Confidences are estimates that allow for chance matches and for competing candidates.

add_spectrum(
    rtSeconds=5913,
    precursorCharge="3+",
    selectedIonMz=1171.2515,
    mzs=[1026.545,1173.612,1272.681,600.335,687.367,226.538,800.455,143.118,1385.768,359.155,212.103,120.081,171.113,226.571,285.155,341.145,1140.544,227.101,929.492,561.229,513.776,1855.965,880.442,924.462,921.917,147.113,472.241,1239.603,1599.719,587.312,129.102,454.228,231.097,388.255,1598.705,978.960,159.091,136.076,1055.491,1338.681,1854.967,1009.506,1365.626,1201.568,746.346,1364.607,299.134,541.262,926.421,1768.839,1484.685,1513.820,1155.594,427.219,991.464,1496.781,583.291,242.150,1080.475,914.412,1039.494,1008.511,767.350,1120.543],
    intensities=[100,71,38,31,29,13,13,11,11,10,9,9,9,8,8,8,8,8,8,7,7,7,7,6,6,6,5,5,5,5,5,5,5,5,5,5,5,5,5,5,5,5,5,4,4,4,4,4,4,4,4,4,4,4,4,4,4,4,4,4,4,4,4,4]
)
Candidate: GLNPNSFDGKGNYSFGLTEQLVFPEISPDQIK (confidence 0.99)
Modified residues: none; Elemental formula: C159H239N39O51; Error: +0.6 ppm; Intensity explained: 75%; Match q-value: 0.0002; Protein match: Large ribosomal subunit protein uL5 (rplE, H9UD85); Organism: Fervidobacterium pennivorans
Assignments:
  1026.545 y9
  1173.612 y10
  1272.681 y11
  600.335 y5
  687.367 y6
  800.455 y7
  143.118 a2
  1385.768 y12
  359.155 internal TEQ
  212.103 internal NP
  120.081 F immonium
  171.113 b2
  285.155 b3
  341.145 internal PDQ
  227.101 internal PE
  929.492 y8
  561.229 internal PNSFD
  513.776 y9^2
  147.113 y1
  472.241 internal LTEQ
  587.312 y10^2
  129.102 y1-18
  454.228 internal PDQI
  231.097 internal TE
  388.255 y3
  136.076 Y immonium
  1201.568 b12
  299.134 internal PNS
  1768.839 b17
  1513.820 y13
  1155.594 y10-18
  427.219 internal PEIS
  242.150 internal QL
  1120.543 b21^2

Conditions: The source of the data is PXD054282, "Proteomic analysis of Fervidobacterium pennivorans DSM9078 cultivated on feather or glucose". The sample analysed here came from Fervidobacterium pennivorans DSM 9078. Experimental condition: strain: DSM 9078; genome: CP003260. Peptides were generated by digestion with trypsin. Mass spectrometer used: Orbitrap Exploris 480.